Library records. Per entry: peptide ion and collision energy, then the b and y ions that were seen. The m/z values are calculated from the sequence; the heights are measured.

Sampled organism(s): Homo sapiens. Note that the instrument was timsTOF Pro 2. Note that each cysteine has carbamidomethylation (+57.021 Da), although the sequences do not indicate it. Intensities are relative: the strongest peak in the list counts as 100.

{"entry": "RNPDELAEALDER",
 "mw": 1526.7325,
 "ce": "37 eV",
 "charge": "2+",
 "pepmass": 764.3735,
 "productMz": [304.162, 419.188, 483.231, 603.310, 612.274, 725.358, 796.395, 916.473, 925.437, 996.474, 1045.516, 1224.585, 1257.596, 1353.628, 1371.639],
 "abundance": [100, 64, 57, 83, 45, 50, 69, 35, 53, 52, 33, 41, 14, 61, 49],
 "annotation": ["y(2)+", "y(3)+", "b(4)+", "y(5)+", "b(5)+", "b(6)+", "b(7)+", "y(8)+", "b(8)+", "b(9)+", "y(9)+", "b(11)+", "y(11)+", "b(12)+", "y(12)+"]}

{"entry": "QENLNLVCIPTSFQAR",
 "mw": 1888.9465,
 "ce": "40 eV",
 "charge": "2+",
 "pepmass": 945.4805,
 "productMz": [246.156, 258.108, 374.215, 485.235, 599.278, 608.315, 709.363, 712.362, 806.416, 811.431, 919.500, 971.461, 1079.530, 1084.546, 1178.599, 1181.598, 1291.683, 1632.853],
 "abundance": [92, 58, 51, 39, 49, 52, 50, 50, 100, 18, 41, 56, 53, 8, 23, 42, 34, 44],
 "annotation": ["y(2)+", "b(2)+", "y(3)+", "b(4)+", "b(5)+", "y(5)+", "y(6)+", "b(6)+", "y(7)+", "b(7)+", "y(8)+", "b(8)+", "y(9)+", "b(9)+", "y(10)+", "b(10)+", "y(11)+", "y(14)+"]}

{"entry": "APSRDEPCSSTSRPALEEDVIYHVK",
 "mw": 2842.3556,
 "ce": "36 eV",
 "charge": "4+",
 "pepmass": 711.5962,
 "productMz": [328.654, 377.180, 379.732, 383.240, 437.245, 457.195, 546.303, 656.300, 659.388, 716.318, 753.353, 758.456, 764.844, 784.925, 800.363, 856.905, 873.483, 878.965, 913.383, 921.426, 922.481, 965.997, 1002.525, 1043.461, 1092.995, 1094.539],
 "abundance": [8, 95, 83, 42, 92, 87, 58, 31, 60, 89, 53, 9, 71, 83, 58, 48, 65, 99, 8, 58, 100, 50, 57, 82, 50, 20],
 "annotation": ["b(6)++", "b(7)++", "y(6)++", "y(3)+", "y(7)++", "b(8)++", "y(4)+", "b(6)+", "y(5)+", "b(13)++", "b(7)+", "y(6)+", "b(14)++", "y(13)++", "b(15)++", "b(16)++", "y(7)+", "y(15)++", "b(8)+", "b(17)++", "y(16)++", "y(17)++", "y(8)+", "b(19)++", "b(20)++", "y(19)++"]}

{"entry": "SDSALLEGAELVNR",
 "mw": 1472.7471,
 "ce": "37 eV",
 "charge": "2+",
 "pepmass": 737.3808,
 "productMz": [289.162, 290.098, 361.135, 474.219, 501.314, 587.304, 630.357, 701.394, 758.416, 887.458, 1000.542, 1086.531, 1113.626, 1184.663, 1271.695],
 "abundance": [100, 20, 86, 74, 59, 72, 54, 41, 56, 61, 71, 52, 57, 47, 57],
 "annotation": ["y(2)+", "b(3)+", "b(4)+", "b(5)+", "y(4)+", "b(6)+", "y(5)+", "y(6)+", "y(7)+", "y(8)+", "y(9)+", "b(11)+", "y(10)+", "y(11)+", "y(12)+"]}

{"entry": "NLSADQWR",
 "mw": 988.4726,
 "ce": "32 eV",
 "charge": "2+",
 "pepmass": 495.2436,
 "productMz": [361.198, 489.257, 604.284, 675.321, 762.353, 875.437],
 "abundance": [58, 73, 46, 100, 33, 58],
 "annotation": ["y(2)+", "y(3)+", "y(4)+", "y(5)+", "y(6)+", "y(7)+"]}